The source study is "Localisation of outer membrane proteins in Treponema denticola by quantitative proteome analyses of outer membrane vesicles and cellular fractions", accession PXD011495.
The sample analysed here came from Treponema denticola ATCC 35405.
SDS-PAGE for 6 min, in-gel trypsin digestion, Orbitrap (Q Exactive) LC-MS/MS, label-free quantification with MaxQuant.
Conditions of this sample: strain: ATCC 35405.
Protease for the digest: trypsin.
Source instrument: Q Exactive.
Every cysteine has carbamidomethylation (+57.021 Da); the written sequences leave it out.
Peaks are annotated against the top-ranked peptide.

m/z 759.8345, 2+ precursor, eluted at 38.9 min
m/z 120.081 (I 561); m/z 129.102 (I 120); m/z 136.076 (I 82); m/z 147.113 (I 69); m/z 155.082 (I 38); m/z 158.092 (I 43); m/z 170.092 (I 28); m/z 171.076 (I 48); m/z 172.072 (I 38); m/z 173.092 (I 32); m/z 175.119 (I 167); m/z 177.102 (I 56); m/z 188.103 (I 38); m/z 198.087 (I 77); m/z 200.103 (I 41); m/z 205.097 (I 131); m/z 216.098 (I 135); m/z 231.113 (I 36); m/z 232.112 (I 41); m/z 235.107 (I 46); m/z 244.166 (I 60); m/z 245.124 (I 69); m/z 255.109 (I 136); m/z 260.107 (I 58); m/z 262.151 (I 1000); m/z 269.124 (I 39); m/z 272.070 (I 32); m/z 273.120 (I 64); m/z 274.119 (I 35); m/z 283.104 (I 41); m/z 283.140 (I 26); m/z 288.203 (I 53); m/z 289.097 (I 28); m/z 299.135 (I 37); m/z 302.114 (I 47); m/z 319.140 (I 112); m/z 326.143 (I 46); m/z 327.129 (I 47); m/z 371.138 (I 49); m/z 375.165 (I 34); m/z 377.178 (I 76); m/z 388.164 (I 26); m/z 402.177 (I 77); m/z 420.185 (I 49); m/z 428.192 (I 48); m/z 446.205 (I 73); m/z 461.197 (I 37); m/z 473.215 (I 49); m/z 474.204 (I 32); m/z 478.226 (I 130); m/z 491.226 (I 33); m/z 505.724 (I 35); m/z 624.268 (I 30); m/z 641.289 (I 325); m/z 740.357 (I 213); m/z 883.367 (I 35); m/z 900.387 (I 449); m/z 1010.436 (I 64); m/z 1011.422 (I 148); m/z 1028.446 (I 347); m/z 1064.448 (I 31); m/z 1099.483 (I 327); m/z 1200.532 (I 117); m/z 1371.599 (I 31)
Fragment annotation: 262.151 = y(2) | 120.081 = Imm-F | 900.387 = y(7) | 1028.446 = y(8) | 1099.483 = y(9) | 641.289 = y(5) | 740.357 = y(6) | 175.119 = y(1) | 1011.422 = y(8)-NH3 | 255.109 = int. GNT-H2O | 216.098 = int. NT | 205.097 = b(2) | 478.226 = y(4) | 1200.532 = y(10) | 319.140 = b(3) | 136.076 = Imm-Y | 198.087 = int. NT-H2O | 402.177 = b(4)-H2O | 377.178 = y(3) | 245.124 = y(2)-NH3 | 273.120 = int. GNT | 1010.436 = y(8)-H2O | 260.107 = int. CV | 177.102 = a(2) | 473.215 = b(5)-H2O | 420.185 = b(4) | 302.114 = b(3)-NH3 | 158.092 = y(1)-NH3 | 232.112 = int. CV-CO | 200.103 = int. AQ | 172.072 = int. GN | 188.103 = int. NT-CO | 155.082 = int. TA-H2O | 461.197 = y(4)-NH3 | 505.724 = y(8)-H2O(2+) | 883.367 = y(7)-NH3 | 491.226 = b(5) | 173.092 = int. TA | 1371.599 = y(12) | 624.268 = y(5)-NH3 | 289.097 = int. QC | 388.164 = int. QCV
ID: FGNTAQCVYTDSR
Estimated probability: 99%
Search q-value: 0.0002
Protein match: Conserved domain protein (TDE_1232, Q73NC3)
Location: 336-348
Neutral mass: 1517.654 Da
Order taken from the database: none